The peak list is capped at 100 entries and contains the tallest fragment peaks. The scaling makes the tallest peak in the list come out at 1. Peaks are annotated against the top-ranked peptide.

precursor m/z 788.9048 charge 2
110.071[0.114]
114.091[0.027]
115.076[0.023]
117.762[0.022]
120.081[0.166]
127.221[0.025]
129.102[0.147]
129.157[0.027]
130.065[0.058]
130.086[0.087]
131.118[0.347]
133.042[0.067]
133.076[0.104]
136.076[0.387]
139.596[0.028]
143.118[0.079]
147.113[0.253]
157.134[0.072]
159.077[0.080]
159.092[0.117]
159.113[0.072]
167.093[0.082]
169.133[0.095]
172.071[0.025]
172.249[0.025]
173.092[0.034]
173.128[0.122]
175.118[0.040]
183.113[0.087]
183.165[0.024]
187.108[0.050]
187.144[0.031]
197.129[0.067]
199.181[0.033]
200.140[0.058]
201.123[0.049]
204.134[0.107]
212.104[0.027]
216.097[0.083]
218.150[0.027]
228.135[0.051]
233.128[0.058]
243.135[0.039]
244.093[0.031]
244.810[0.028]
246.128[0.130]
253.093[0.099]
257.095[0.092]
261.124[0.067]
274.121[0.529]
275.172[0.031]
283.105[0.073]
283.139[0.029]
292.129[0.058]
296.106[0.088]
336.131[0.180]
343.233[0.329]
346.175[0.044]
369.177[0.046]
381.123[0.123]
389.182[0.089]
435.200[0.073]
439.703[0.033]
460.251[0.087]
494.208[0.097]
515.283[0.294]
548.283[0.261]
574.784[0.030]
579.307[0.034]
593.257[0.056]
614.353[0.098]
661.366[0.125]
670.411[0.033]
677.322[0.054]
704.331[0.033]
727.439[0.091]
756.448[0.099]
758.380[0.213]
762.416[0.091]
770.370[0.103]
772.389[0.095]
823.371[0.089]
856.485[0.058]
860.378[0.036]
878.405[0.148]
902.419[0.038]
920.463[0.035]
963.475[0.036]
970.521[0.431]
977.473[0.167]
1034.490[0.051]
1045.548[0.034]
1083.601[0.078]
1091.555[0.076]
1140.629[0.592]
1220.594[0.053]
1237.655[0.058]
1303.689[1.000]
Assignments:
  147.113 y1 +K
  343.233 y3 +PV
  515.283 y4 +D[Carbamidomethyl]
  614.353 y5 +V
  727.439 y6 +L
  856.485 y7 +E
  970.521 y8 +N
  1083.601 y9 +L
  1140.629 y10 +G
  1303.689 y11 +Y
  274.121 b2 +LC[Carbamidomethyl]
  494.208 b4 +YG
  129.102 y1-H2O
  130.086 y1-NH3
  246.128 a2
  169.133 internal PV-CO
  197.129 internal PV
  200.140 internal LN-CO
  216.097 internal NE-CO
  228.135 internal LN
  243.135 internal EL
  244.093 internal NE
  369.177 internal VD[Carbamidomethyl]P
  381.123 internal C[Carbamidomethyl]YG
  133.042 imm C(cam)
  136.076 imm Y
Peptide call: LC[Carbamidomethyl]YGLNELVD[Carbamidomethyl]PVK 90%
Calculated mass: 1575.7967 Da
Share of listed intensity explained: 50%
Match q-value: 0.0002
Observed mass: 1575.795 Da

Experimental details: The sample material stems from Flavobacterium johnsoniae. Protease: trypsin. Analysis was carried out on Q Exactive Plus. Where isotope peaks gave a fragment's charge, it was converted to its singly charged m/z.